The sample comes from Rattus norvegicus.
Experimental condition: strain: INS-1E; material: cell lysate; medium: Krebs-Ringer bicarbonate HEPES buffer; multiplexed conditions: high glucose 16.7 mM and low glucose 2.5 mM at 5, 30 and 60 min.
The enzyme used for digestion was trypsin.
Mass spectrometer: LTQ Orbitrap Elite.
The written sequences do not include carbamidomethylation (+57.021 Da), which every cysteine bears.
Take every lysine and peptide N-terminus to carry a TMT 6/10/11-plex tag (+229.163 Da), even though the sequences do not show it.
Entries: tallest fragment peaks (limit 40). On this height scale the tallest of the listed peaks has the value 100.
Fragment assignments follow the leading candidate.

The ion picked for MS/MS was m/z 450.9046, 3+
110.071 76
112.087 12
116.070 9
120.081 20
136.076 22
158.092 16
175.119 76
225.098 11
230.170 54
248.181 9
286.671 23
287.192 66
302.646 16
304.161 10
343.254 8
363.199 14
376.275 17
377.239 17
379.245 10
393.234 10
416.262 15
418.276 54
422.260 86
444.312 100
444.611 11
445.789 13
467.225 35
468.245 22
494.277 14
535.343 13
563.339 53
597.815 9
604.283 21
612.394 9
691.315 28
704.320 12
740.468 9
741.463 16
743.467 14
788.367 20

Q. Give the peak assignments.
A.
immonium H	110.071
immonium R-17	112.087
immonium Y	136.076
y1-17	158.092
y1	175.119
SH internal	225.098
intact tag	230.170
b1	287.192
y4^2	302.646
y2	304.161
a2	422.260
y3	467.225
a3	535.343
b3	563.339
y4	604.283
y5	691.315
y6	788.367

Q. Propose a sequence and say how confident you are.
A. GYLPSHYER, 0.99